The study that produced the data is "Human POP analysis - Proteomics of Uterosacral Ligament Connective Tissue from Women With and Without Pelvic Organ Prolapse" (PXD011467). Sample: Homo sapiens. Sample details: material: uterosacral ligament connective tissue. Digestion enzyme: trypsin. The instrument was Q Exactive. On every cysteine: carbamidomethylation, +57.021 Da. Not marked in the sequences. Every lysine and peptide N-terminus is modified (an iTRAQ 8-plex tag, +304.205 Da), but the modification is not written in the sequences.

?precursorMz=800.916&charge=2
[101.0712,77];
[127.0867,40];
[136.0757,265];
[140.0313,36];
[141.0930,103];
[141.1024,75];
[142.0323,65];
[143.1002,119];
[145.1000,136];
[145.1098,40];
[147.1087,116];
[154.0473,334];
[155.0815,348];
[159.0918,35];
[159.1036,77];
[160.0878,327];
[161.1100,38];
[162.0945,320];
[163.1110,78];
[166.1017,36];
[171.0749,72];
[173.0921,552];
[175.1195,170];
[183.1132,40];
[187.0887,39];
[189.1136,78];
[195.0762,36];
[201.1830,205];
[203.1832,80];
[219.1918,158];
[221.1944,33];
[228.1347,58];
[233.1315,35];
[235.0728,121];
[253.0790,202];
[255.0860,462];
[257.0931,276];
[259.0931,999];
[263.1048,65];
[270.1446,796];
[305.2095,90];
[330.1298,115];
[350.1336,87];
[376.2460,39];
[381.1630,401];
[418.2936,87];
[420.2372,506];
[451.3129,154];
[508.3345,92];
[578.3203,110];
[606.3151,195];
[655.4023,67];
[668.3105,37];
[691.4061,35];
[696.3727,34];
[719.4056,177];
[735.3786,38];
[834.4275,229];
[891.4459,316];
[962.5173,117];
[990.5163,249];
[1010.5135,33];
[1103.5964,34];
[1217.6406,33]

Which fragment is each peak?
173.0921 is y2 +GP; 270.1446 is y3 +P; 420.2372 is b1 +D; 606.3151 is b2 +W; 719.4056 is b3 +I; 834.4275 is b4 +D; 891.4459 is b5 +G; 990.5163 is b6 +V; 1103.5964 is b7 +L; 1217.6406 is b8 +N; 155.0815 is y2-H2O; 578.3203 is a2; 691.4061 is a3; 962.5173 is a6; 159.0918 is W immonium; 305.2095 is cleaved tag

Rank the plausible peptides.
DWIDGVLNNPGP
How sure: almost certain

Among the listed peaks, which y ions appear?
y2 and y3.